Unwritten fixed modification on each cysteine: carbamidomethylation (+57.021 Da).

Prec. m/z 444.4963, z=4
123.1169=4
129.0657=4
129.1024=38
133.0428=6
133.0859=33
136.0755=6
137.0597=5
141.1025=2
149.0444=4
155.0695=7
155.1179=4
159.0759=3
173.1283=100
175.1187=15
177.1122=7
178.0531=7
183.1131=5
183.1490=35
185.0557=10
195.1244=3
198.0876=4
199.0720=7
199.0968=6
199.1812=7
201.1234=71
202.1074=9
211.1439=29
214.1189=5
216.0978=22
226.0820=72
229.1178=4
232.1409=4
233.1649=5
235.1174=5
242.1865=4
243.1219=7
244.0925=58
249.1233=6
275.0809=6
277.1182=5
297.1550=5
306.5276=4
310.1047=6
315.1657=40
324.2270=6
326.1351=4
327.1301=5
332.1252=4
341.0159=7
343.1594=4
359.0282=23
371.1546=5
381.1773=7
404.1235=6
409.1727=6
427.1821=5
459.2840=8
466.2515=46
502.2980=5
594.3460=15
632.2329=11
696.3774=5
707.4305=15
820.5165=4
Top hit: DICNELLPLIKPHGR
Posterior probability: 99%
Alternatives: n/a
PTMs: only the fixed ones
Chemical formula: C78H131N23O22S
Calculated mass: 1773.9560 Da
Backbone bonds with an ion: 9 of 14
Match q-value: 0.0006
Source protein: carbonyl reductase (NADPH) (cbr1.3.L, A0A1L8HCP8)
Location: 120-134
Organism: Xenopus laevis
Assignments: 133.0428 -> imm. C(cam), 175.1187 -> y1, 201.1234 -> a2, 229.1178 -> b2, 232.1409 -> y2, 306.5276 -> y8^3+, 324.2270 -> int LLP, 404.1235 -> int CNE, 459.2840 -> y8^2+, 466.2515 -> y4, 594.3460 -> y5, 632.2329 -> b5, 707.4305 -> y6, 820.5165 -> y7

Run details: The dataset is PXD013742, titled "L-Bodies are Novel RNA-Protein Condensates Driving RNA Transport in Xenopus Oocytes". Taxonomy: Xenopus laevis. Sample conditions: material: oocyte lysate, cross-linked, size-exclusion void-volume fractions; time: stage II oocyte. The protease used was trypsin. Spectra from Q Exactive.